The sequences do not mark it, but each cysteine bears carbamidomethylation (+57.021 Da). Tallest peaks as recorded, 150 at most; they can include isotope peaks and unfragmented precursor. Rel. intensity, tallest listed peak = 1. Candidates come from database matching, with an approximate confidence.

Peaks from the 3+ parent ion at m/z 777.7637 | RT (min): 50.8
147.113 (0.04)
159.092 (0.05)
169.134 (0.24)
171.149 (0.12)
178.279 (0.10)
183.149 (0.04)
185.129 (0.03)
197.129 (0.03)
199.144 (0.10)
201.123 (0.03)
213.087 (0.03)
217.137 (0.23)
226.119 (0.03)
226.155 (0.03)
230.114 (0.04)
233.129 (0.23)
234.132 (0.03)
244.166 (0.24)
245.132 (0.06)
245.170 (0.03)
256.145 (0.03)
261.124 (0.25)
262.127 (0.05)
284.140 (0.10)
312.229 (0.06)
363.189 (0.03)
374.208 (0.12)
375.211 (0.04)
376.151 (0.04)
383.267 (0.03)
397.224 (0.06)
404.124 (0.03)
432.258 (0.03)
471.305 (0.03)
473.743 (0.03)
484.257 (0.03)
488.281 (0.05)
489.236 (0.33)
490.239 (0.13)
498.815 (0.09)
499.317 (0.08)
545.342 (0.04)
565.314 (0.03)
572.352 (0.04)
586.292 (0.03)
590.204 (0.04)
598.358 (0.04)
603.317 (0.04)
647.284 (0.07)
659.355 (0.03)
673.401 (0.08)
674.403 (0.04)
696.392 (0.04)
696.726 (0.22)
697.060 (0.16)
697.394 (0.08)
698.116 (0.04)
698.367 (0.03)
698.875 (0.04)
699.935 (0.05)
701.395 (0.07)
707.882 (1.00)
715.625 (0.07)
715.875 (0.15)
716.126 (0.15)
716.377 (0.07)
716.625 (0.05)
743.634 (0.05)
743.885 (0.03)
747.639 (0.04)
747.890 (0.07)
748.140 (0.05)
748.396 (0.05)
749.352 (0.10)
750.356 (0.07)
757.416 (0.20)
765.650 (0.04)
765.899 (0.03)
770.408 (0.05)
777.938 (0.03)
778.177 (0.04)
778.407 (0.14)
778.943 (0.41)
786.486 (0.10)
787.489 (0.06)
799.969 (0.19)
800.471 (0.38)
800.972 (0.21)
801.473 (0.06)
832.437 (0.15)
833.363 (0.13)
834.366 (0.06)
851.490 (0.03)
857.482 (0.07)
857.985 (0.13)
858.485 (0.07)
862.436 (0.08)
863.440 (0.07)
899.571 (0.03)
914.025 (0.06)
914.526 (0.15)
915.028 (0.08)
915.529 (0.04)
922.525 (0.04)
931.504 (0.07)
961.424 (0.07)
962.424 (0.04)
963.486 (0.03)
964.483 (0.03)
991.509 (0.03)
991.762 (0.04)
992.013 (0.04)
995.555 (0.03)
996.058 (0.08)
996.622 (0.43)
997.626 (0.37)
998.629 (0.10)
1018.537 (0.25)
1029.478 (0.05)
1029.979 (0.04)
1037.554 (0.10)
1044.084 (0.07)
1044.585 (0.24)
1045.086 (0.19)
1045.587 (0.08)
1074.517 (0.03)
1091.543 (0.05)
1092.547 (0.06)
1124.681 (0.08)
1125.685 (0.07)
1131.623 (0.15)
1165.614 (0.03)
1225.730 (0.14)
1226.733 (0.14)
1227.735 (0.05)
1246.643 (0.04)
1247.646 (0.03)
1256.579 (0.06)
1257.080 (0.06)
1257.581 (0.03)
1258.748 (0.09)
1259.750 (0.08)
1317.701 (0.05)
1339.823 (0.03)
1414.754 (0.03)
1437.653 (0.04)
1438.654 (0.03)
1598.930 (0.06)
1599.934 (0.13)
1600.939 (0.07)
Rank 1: LMPYLDPYITQPIIQIERK 99%
Modifications: none; Formula: C109H175N25O29S; Precursor error: -0.7 ppm; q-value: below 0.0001; Order taken from the database: L1-M2, P7-I9, E17-R18
Peak identities: 147.113 y1 +K | 432.258 y3 +ER | 545.342 y4 +I | 673.401 y5 +Q | 786.486 y6 +I | 899.571 y7 +I | 996.622 y8 +P | 498.815 y8++ | 1124.681 y9 +Q | 1225.730 y10 +T | 1598.930 y13 +PYI | 799.969 y13++ | 857.482 y14++ +D | 914.025 y15++ +L | 995.555 y16++ +Y | 1044.084 y17++ +P | 696.392 y17+++ | 245.132 b2 +LM | 217.137 a2 | 499.317 y8++ M+1 | 674.403 y5 M+1 | 787.489 y6 M+1 | 857.985 y14++ M+1 | 858.485 y14++ M+2 | 997.626 y8 M+1 | 998.629 y8 M+2 | 1125.685 y9 M+1 | 1226.733 y10 M+1 | 1227.735 y10 M+2

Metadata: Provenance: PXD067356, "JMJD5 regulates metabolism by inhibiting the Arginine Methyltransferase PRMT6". The study's record names Homo sapiens and Mus musculus. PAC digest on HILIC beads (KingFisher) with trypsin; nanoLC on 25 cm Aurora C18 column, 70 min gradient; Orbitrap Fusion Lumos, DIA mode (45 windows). Sample details: genotype: JMJD5 wild type. The proteins were cleaved with trypsin. For these measurements the instrument was Orbitrap Fusion Lumos and fragmentation was done by HCD.